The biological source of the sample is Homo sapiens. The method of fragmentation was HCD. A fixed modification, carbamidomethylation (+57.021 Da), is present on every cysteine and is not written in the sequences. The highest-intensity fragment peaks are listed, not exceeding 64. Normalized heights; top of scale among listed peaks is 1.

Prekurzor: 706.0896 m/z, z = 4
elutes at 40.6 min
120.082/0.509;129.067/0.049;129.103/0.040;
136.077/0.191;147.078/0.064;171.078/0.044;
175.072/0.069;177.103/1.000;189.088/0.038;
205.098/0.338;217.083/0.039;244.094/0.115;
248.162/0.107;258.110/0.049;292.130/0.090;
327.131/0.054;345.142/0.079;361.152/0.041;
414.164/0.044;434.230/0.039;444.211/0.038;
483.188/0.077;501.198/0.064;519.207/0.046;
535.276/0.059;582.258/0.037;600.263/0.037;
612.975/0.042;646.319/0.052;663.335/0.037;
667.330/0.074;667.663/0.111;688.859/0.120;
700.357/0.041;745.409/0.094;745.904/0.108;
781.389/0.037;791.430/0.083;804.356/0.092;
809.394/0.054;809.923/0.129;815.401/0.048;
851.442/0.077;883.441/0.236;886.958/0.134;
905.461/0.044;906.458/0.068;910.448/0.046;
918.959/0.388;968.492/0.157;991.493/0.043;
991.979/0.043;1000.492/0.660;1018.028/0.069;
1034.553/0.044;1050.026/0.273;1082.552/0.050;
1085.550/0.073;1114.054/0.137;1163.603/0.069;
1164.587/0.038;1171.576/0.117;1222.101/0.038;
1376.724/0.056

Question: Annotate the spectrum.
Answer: {"y2+ +TK": 248.162, "y4+ +GE": 434.230, "y5+ +T": 535.276, "y6+ +Q": 663.335, "y7+ +K": 791.430, "y8+ +D": 906.458, "y9+ +K": 1034.553, "y10+ +E": 1163.603, "y12++ +NV": 688.859, "y13++ +I": 745.409, "y14++ +E": 809.923, "y15++ +M(ox)": 883.441, "y16++ +A": 918.959, "y16+++": 612.975, "y17++ +Y": 1000.492, "y17+++": 667.330, "y18++ +V": 1050.026, "y18+++": 700.357, "y19++ +A": 1085.550, "y20++ +G": 1114.054, "y21++ +D": 1171.576, "y21+++": 781.389, "y22++ +T": 1222.101, "b2+ +GF": 205.098, "b3+ +S": 292.130, "y1-H2O+": 129.103, "y15-CH4SO++": 851.442, "y16-CH4SO++": 886.958, "y16-NH3++": 910.448, "y17-CH4SO++": 968.492, "y17-H2O++": 991.493, "y17-NH3++": 991.979, "y18-CH4SO++": 1018.028, "b4-H2O+": 361.152, "b9-H2O+": 804.356, "a2+": 177.103, "internal GA": 129.067, "internal SS-CO": 147.078, "internal ST-H2O": 171.078, "internal SS": 175.072, "internal ST": 189.088, "internal TD": 217.083, "internal DGA": 244.094, "internal TDGA": 345.142, "imm F": 120.082, "imm Y": 136.077, "y17+++ M+1": 667.663, "y13++ M+1": 745.904}

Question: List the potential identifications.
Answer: GFSSTDGAVYAM(ox)EINVEKDKQTGETK
Certainty: confident